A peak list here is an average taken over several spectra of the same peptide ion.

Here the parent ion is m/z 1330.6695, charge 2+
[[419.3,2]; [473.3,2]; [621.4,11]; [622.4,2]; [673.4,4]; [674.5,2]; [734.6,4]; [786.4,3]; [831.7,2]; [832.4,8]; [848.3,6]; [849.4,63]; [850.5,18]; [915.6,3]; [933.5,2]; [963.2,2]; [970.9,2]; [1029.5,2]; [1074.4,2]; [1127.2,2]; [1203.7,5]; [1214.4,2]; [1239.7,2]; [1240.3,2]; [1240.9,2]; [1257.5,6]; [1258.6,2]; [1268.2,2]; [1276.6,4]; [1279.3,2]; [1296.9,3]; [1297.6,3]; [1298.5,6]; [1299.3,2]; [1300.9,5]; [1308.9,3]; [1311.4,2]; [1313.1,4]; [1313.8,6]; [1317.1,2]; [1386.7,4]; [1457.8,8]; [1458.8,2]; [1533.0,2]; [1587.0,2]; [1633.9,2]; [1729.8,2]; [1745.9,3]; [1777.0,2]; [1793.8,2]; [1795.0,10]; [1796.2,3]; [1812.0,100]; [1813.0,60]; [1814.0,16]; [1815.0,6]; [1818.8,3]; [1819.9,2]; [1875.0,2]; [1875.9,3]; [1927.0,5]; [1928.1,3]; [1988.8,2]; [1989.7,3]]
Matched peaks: 1812.0 is y16, 849.4 is b5, 1813.0 is y16 isotope, 850.5 is b5 isotope, 621.4 is b3, 1795.0 is y16-NH3, 1457.8 is y13, 832.4 is b5-NH3, 1203.7 is b8, 1927.0 is y17, 734.6 is b4, 673.4 is y6, 786.4 is y7, 1928.1 is y17 isotope, 915.6 is y8, 1745.9 is b13, 1239.7 is y11-H2O, 473.3 is y4, 1875.0 is b14, 674.5 is y6 isotope, 1458.8 is y13 isotope, 622.4 is b3 isotope
Best candidate: (itraq8)-NSDIDPQEAQ(deam)QTLEIAEANLR (fair) / (itraq8)-NSDIDPQEAQQ(deam)TLEIAEANLR (speculative)
These differ only in where the modification sits.

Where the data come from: Sampled organism(s): Arabidopsis thaliana. The spectra were recorded with CID fragmentation. Expect fragment mass errors of up to 0.5 m/z.